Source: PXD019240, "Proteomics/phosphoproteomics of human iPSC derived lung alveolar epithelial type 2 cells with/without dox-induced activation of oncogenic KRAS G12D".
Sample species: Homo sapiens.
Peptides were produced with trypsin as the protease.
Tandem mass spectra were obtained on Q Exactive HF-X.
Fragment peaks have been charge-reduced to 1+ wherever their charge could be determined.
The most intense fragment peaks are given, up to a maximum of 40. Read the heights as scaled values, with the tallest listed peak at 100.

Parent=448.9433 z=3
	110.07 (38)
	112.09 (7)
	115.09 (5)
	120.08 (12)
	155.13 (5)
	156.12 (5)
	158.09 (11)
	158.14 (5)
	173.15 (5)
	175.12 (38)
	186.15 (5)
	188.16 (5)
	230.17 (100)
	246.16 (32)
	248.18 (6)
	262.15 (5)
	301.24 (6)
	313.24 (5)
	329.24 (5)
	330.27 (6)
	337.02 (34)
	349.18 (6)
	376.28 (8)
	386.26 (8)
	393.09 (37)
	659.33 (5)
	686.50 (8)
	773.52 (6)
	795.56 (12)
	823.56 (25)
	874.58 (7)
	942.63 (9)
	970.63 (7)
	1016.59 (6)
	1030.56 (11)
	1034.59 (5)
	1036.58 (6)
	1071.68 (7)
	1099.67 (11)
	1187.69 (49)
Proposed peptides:
1. [+229.1629]-VK[+229.1629]HFEAR: 0.99
Share of listed intensity explained: 59%
Source protein: Delta(24)-sterol reductase (DHCR24, Q15392)
Location: 445-451
Taxon: Homo sapiens
Measured neutral mass: 1343.808 Da
Residues whose order the peaks leave open: none
Assigned peaks:
	110.07 (38) [imm. H]
	112.09 (7) [imm. R-NH3]
	115.09 (5) [?]
	120.08 (12) [imm. F]
	155.13 (5) [?]
	156.12 (5) [?]
	158.09 (11) [y1-NH3]
	158.14 (5) [?]
	173.15 (5) [?]
	175.12 (38) [y1]
	186.15 (5) [?]
	188.16 (5) [?]
	230.17 (100) [whole tag]
	246.16 (32) [y2]
	248.18 (6) [?]
	262.15 (5) [?]
	301.24 (6) [a1]
	313.24 (5) [?]
	329.24 (5) [b1]
	330.27 (6) [?]
	337.02 (34) [?]
	349.18 (6) [?]
	376.28 (8) [?]
	386.26 (8) [?]
	393.09 (37) [?]
	659.33 (5) [y5]
	686.50 (8) [b2]
	773.52 (6) [?]
	795.56 (12) [a3]
	823.56 (25) [b3]
	874.58 (7) [?]
	942.63 (9) [a4]
	970.63 (7) [b4]
	1016.59 (6) [y6]
	1030.56 (11) [?]
	1034.59 (5) [?]
	1036.58 (6) [?]
	1071.68 (7) [a5]
	1099.67 (11) [b5]
	1187.69 (49) [?]